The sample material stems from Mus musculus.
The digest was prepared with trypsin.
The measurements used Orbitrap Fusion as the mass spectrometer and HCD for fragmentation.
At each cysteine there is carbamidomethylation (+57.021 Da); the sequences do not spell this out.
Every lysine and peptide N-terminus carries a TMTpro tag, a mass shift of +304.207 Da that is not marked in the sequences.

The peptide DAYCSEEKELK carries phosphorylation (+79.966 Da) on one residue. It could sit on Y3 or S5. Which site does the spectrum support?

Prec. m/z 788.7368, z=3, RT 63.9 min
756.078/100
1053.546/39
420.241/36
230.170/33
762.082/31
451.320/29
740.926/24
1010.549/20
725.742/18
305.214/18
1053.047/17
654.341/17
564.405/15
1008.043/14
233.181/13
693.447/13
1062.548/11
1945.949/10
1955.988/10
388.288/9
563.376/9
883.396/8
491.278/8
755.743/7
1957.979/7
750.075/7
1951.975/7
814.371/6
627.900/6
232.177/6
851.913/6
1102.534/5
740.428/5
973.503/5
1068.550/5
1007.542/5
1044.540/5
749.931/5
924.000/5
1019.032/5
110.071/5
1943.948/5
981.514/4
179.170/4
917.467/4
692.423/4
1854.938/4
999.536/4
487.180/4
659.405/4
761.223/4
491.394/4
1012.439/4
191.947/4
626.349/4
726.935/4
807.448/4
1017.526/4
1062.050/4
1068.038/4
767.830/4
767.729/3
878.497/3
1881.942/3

A fit to b3 at 654.341 and b4 at 814.371 is obtained with S5 and not with Y3. Modification site S5, peptide DAYCS(+79.97)EEKELK.

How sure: 99%
Assigned peaks:
mz,ion
305.214,cleaved tag
420.241,b1
451.320,y1
491.278,b2
563.376,y4++
564.405,y2
626.349,a3
627.900,y5++
654.341,b3
692.423,y6++
693.447,y3
726.935,y7-H3PO4++
756.078,p-H3PO4+++
814.371,b4
851.913,b9-H3PO4++
883.396,b5-H3PO4
924.000,y10-H3PO4++
1012.439,b6-H3PO4